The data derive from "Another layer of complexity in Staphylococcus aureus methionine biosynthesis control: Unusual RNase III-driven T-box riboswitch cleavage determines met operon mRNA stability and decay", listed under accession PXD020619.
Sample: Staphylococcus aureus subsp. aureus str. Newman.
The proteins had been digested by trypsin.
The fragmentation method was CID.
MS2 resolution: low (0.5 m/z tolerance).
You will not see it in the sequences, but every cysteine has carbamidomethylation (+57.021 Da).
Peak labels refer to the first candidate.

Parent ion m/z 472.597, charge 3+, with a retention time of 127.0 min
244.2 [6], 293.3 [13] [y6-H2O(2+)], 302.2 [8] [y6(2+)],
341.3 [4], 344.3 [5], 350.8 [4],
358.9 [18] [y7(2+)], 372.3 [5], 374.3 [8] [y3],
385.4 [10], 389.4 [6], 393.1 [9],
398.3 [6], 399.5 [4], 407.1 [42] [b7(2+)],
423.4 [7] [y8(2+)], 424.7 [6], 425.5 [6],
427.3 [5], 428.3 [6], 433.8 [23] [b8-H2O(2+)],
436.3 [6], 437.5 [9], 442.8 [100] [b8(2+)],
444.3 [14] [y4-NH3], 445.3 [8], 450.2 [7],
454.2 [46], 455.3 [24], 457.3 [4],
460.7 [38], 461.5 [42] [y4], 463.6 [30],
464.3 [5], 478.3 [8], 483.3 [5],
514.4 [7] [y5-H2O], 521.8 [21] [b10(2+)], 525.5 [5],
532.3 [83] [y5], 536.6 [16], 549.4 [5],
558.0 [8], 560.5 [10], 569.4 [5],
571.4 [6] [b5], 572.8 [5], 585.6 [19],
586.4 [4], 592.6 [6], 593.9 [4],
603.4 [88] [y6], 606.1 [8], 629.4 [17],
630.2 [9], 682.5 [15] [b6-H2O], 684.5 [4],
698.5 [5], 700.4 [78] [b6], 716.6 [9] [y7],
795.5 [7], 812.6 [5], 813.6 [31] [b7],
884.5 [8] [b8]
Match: QTLVEEIAASINK
Posterior probability: 0.99
Intensity explained: 60%
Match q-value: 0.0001
Protein: Arginine--tRNA ligase (argS, A6QER9)
Residues: 9-21